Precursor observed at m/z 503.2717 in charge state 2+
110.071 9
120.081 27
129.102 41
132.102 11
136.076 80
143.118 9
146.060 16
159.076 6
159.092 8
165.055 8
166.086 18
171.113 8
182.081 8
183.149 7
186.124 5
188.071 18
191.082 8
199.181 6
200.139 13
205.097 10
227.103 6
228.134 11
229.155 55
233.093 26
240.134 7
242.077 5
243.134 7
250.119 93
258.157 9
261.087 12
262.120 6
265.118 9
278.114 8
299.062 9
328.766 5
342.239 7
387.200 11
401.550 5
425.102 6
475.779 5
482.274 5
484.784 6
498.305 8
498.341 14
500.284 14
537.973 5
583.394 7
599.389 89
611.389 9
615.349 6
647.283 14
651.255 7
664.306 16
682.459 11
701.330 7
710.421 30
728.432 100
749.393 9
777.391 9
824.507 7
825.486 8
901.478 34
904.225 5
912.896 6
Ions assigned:
ion	m/z
y1 +L	132.102
y2 +P	229.155
y3 +L	342.239
y4 +R	498.341
y5 +T	599.389
y6 +E	728.432
b2 +NY	278.114
b5 +ETR	664.306
b6 +L	777.391
y6-H2O	710.421
b2-NH3	261.087
b5-NH3	647.283
a2	250.119
a6	749.393
int. TR	258.157
int. ETR	387.200
int. ETRL	500.284
imm. Y	136.076
Putative peptide: NYETRLPL
Chance of being right: 0.99
PTMs: none
Formula: C45H72N12O14
Explained intensity: 56%
Bond coverage: 6 of 7
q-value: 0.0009
Neutral mass: 1004.529 Da
Order not fixed by the main ion series: N1-Y2

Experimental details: The sample was obtained from Caenorhabditis elegans. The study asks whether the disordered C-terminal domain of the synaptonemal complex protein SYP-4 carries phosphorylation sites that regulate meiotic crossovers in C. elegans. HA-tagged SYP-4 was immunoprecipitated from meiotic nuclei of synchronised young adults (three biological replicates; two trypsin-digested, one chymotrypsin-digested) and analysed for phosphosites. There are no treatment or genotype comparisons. Conditions of this sample: strain: syp-4::ha(ie29); gfp::cosa-1(meIs8); genotype: HA-tagged SYP-4, GFP-tagged COSA-1; material: meiotic nuclei from germline; time: young adult (48 hours after L1); medium: peptone-enriched nematode growth medium with E. coli OP50; treatment: bait: anti-HA antibody (SYP-4::HA); extract: anti-HA immunoprecipitation, in-gel digestion. Digested with chymotrypsin.